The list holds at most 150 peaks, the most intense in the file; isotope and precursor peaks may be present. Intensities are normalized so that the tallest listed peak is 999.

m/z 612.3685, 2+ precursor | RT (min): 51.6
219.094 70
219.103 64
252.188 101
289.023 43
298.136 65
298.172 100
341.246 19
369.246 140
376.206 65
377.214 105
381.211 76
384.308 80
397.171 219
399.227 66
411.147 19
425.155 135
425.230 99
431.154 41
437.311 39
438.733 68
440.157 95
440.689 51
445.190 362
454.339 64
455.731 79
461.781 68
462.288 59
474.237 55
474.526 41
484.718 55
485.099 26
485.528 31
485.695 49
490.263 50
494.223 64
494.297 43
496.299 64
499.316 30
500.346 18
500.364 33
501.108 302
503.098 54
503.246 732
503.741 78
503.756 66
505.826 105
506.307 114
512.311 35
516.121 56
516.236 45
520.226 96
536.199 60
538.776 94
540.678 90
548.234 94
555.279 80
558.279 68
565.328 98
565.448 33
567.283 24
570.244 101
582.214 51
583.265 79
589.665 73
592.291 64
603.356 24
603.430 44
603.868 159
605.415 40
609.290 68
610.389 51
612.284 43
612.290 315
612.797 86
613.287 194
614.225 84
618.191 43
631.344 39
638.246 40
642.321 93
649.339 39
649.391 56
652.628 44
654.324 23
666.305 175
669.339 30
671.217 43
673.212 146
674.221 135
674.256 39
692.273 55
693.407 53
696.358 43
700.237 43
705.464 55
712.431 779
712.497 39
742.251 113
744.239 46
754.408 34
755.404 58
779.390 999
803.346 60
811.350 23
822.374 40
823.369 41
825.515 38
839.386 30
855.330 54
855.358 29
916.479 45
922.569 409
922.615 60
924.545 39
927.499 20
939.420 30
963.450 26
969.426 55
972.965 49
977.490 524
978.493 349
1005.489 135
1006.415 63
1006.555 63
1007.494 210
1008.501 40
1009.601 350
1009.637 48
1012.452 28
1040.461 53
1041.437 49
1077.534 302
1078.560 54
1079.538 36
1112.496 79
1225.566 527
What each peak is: 500.346 y4, 712.431 y6 +PD, 825.515 y7 +L, 922.569 y8 +P, 461.781 y8++, 1009.601 y9 +S, 399.227 b4, 512.311 b5 +L, 496.299 y9-H2O++, 381.211 b4-H2O, 494.297 b5-H2O, 603.356 p-H2O++
Plausible peptides:
* TLSPLPDLLVR (confidence 0.65)

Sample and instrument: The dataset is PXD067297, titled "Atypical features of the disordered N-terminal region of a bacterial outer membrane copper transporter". Taxonomy: Caulobacter vibrioides NA1000. Recorded for this sample: strain: NA1000; medium: PYE. Protease for the digest: trypsin. Spectra were acquired on timsTOF Pro.